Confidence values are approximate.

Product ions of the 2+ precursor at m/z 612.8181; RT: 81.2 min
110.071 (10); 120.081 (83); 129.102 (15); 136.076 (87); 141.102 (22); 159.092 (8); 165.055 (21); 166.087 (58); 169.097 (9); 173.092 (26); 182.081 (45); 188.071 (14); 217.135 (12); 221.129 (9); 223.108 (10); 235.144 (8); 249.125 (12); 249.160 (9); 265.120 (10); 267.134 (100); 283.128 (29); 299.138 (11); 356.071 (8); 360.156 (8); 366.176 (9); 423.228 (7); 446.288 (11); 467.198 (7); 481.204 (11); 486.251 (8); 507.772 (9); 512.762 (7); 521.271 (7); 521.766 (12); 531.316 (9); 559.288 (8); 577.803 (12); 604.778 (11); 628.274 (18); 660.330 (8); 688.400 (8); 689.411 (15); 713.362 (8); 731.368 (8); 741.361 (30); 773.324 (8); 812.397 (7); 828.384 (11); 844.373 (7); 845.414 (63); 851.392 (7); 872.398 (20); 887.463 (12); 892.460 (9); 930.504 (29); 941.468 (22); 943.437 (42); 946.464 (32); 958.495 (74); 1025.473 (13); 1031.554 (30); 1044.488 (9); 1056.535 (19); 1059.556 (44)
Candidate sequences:
- APFDKTANITF	firm
Formula: C57H85N13O17
Error: +2.5 ppm
Share of listed intensity explained: 51%
Bonds covered: 7 of 10
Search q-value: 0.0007
Protein's organism: Homo sapiens
Neutral mass: 1223.622 Da
Order not fixed by the main ion series: A1-P2, F3-K5
Identified fragments: 166.087: y1, 267.134: y2, 1056.535: y9, 169.097: b2, 559.288: b5, 660.330: b6, 731.368: b7, 845.414: b8, 958.495: b9, 1059.556: b10, 249.125: y2-H2O, 713.362: b7-H2O, 828.384: b8-NH3, 941.468: b9-NH3, 521.271: b10-H2O^2+, 521.766: b10-NH3^2+, 141.102: a2, 930.504: a9, 1031.554: a10, 173.092: internal TA, 360.156: internal PFD, 120.081: imm F
Probable second peptide in the scan: VEHDFIMATY [z=2] - 182.081: y1, 283.128: y2, 366.176: b3, 481.204: b4, 628.274: b5, 741.361: b6, 872.398: b7, 943.437: b8, 1044.488: b9

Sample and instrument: Material from Homo sapiens was analysed. The peptides were analyzed without enzymatic digestion. Spectrometer: Orbitrap Ascend.